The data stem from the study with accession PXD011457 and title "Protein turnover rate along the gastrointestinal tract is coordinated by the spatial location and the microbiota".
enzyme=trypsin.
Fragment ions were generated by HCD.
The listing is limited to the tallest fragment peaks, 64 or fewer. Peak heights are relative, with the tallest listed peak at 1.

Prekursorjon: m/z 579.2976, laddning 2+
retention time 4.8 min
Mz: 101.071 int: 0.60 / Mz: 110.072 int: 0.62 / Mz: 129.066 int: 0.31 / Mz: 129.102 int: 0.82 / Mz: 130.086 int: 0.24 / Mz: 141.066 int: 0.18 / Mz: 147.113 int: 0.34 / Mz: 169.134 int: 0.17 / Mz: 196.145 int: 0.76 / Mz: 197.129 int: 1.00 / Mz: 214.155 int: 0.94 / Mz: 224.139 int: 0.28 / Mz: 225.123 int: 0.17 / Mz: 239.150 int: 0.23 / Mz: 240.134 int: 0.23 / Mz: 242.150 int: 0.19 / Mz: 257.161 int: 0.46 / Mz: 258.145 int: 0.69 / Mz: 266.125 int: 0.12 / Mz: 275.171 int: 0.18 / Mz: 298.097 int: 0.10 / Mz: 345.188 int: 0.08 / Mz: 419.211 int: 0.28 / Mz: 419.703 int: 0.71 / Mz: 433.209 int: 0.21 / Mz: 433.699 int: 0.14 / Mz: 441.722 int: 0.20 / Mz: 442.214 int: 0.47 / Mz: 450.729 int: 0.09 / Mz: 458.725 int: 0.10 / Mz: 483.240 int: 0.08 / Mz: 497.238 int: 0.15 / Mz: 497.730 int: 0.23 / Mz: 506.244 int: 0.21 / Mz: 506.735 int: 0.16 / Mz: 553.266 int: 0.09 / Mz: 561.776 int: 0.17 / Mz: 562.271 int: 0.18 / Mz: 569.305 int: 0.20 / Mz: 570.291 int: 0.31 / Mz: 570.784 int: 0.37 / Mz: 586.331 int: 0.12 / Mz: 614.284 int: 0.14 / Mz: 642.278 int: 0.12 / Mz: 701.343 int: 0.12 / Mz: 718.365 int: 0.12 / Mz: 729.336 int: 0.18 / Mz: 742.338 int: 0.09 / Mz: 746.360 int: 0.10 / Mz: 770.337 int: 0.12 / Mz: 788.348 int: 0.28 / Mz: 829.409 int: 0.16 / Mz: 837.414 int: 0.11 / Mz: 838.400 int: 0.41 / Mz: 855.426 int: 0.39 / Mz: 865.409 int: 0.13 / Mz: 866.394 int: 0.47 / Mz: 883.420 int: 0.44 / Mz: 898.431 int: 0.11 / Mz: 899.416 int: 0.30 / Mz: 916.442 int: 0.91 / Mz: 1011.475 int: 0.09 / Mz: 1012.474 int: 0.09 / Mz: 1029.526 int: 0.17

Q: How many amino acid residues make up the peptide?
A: Residues: 9.

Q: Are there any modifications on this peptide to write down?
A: Yes, specifically carbamidomethylation on C6.

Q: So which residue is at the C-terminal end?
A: K, lysine.

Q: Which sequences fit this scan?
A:
1) QLSTRC[Carbamidomethyl]HQK [0.99]

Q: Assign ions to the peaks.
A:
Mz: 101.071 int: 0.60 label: a1 / Mz: 110.072 int: 0.62 label: imm(H) / Mz: 129.066 int: 0.31 label: ? / Mz: 129.102 int: 0.82 label: y1-H2O / Mz: 130.086 int: 0.24 label: y1-NH3 / Mz: 141.066 int: 0.18 label: ? / Mz: 147.113 int: 0.34 label: y1 / Mz: 169.134 int: 0.17 label: ? / Mz: 196.145 int: 0.76 label: ? / Mz: 197.129 int: 1.00 label: ? / Mz: 214.155 int: 0.94 label: a2 / Mz: 224.139 int: 0.28 label: b2-H2O / Mz: 225.123 int: 0.17 label: b2-NH3 / Mz: 239.150 int: 0.23 label: ? / Mz: 240.134 int: 0.23 label: ? / Mz: 242.150 int: 0.19 label: b2 / Mz: 257.161 int: 0.46 label: y2-H2O / Mz: 258.145 int: 0.69 label: y2-NH3 / Mz: 266.125 int: 0.12 label: internal-HQ / Mz: 275.171 int: 0.18 label: y2 / Mz: 298.097 int: 0.10 label: internal-C[Carbamidomethyl]H / Mz: 345.188 int: 0.08 label: internal-STR / Mz: 419.211 int: 0.28 label: ? / Mz: 419.703 int: 0.71 label: ? / Mz: 433.209 int: 0.21 label: b7-H2O^2 / Mz: 433.699 int: 0.14 label: b7-NH3^2 / Mz: 441.722 int: 0.20 label: ? / Mz: 442.214 int: 0.47 label: b7^2 / Mz: 450.729 int: 0.09 label: ? / Mz: 458.725 int: 0.10 label: y7^2 / Mz: 483.240 int: 0.08 label: ? / Mz: 497.238 int: 0.15 label: b8-H2O^2 / Mz: 497.730 int: 0.23 label: b8-NH3^2 / Mz: 506.244 int: 0.21 label: b8^2 / Mz: 506.735 int: 0.16 label: ? / Mz: 553.266 int: 0.09 label: ? / Mz: 561.776 int: 0.17 label: ? / Mz: 562.271 int: 0.18 label: ? / Mz: 569.305 int: 0.20 label: b5-NH3 / Mz: 570.291 int: 0.31 label: parent-H2O^2 / Mz: 570.784 int: 0.37 label: parent-NH3^2 / Mz: 586.331 int: 0.12 label: b5 / Mz: 614.284 int: 0.14 label: ? / Mz: 642.278 int: 0.12 label: ? / Mz: 701.343 int: 0.12 label: ? / Mz: 718.365 int: 0.12 label: a6 / Mz: 729.336 int: 0.18 label: b6-NH3 / Mz: 742.338 int: 0.09 label: ? / Mz: 746.360 int: 0.10 label: b6 / Mz: 770.337 int: 0.12 label: ? / Mz: 788.348 int: 0.28 label: ? / Mz: 829.409 int: 0.16 label: y6 / Mz: 837.414 int: 0.11 label: ? / Mz: 838.400 int: 0.41 label: ? / Mz: 855.426 int: 0.39 label: a7 / Mz: 865.409 int: 0.13 label: b7-H2O / Mz: 866.394 int: 0.47 label: b7-NH3 / Mz: 883.420 int: 0.44 label: b7 / Mz: 898.431 int: 0.11 label: y7-H2O / Mz: 899.416 int: 0.30 label: y7-NH3 / Mz: 916.442 int: 0.91 label: y7 / Mz: 1011.475 int: 0.09 label: b8 / Mz: 1012.474 int: 0.09 label: b8 M+1 / Mz: 1029.526 int: 0.17 label: y8

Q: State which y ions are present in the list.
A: y1, y2, y6, y7 and y8.

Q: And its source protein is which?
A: Golgi apparatus protein 1 (Glg1, Q61543), residues 850 to 858.

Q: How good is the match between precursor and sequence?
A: Calculation gives m/z 579.2958, hence an error of +3.0 ppm.